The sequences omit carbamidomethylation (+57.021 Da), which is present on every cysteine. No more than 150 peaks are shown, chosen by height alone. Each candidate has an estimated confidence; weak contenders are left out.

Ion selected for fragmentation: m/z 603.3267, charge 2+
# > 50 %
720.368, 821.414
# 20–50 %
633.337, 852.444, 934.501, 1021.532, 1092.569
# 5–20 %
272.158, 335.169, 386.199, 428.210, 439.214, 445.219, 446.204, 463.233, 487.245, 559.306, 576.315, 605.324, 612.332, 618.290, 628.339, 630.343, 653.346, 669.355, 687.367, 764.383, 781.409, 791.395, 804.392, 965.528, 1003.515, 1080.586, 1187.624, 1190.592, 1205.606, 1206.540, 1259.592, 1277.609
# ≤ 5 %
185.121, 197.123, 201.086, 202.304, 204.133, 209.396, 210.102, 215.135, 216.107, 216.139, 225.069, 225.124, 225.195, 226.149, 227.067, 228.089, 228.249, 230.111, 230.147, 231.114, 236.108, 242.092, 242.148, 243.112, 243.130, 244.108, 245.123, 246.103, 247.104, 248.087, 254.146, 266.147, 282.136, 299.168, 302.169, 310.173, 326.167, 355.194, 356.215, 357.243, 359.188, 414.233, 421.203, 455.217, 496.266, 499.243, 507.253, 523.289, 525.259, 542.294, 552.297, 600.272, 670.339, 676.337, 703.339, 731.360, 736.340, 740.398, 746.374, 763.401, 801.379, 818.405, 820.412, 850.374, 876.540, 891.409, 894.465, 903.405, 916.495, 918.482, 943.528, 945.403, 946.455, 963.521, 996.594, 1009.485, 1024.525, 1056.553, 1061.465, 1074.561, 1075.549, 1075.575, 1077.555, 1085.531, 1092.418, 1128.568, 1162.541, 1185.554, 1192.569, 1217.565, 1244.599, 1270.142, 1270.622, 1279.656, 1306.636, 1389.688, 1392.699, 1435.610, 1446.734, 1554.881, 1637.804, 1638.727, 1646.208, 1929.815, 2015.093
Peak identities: y2 +GK at 204.133; y3 +M at 335.169; y4 +Q at 463.233; y5 +L at 576.315; y6 +G at 633.337; y7 +S at 720.368; y8 +T at 821.414; y9 +L at 934.501; y10 +S at 1021.532; y11 +A at 1092.569; b3 +IAS at 272.158; b7 at 630.343; y4-H2O at 445.219; y4-NH3 at 446.204; y7-NH3 at 703.339; y8-NH3 at 804.392; y9-H2O at 916.495; y10-H2O at 1003.515; y11-H2O at 1074.561; y11-NH3 at 1075.549; b3-H2O at 254.146; b7-H2O at 612.332; internal LQ at 242.148; internal GLQ at 299.168; internal SLT at 302.169; internal SGLQ at 386.199
Possible sequences:
* IASLTSGLQMGK | 99%
Chemical formula: C51H92N14O17S
Share of listed intensity explained: 54%
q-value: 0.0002
Source protein: Sodium/potassium-transporting ATPase subunit alpha-4 (Atp1a4, Q9WV27)
Residues: 280-291
Protein's organism: Mus musculus
Residues whose order the peaks leave open: G11-K12

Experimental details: Biological source: Mus musculus. Sample conditions: material: sperm from caudal epididymis; time: 8 weeks old; multiplexed genotypes: Tmem232 knockout and wild type. The protease here was trypsin. Mass spectrometer: timsTOF Pro. Processing: isotope clusters collapsed and converted to charge 1; other peaks left as measured.